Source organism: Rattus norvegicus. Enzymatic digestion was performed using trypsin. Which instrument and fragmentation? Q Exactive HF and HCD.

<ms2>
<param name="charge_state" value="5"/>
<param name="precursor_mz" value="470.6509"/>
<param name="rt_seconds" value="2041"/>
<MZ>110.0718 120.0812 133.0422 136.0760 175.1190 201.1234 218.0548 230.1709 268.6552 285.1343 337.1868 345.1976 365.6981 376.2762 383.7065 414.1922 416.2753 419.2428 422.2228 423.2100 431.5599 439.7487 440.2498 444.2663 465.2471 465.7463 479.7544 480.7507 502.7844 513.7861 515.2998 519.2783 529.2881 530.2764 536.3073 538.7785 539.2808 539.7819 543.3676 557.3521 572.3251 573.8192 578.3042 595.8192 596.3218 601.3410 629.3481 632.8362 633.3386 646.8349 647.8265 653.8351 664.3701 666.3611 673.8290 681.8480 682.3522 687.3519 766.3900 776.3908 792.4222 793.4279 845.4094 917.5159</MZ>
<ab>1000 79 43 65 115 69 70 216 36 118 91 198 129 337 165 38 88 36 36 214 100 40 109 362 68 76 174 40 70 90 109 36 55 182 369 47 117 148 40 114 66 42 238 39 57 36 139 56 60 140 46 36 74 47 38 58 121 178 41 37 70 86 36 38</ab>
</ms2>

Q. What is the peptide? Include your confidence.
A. [+229.1629]-DGQVHLFEHVLN[+0.9840]GHC[+57.0215]K[+229.1629]
Probability correct: 0.99

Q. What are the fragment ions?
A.
imm. H	110.07
imm. F	120.08
imm. C(cam)	133.04
cleaved tag	230.17
y2^2	268.66
y3^2	337.19
b1	345.20
y4^2	365.70
y1	376.28
b5^2	383.71
y5^2	423.21
b9^3	431.56
b6^2	440.25
internal-HVLN[+0.9840]	465.25
y6^2	479.75
b7^2	513.79
y2-17	519.28
y7^2	529.29
b3	530.28
y2	536.31
b8^2	578.30
b4	629.35
b9^2	646.83
y9-17^2	653.84
y11^2	792.42
y5	845.41

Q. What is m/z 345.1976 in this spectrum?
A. m/z 345.1976 is assigned as b1, that is, the first residue (D), charge 1+.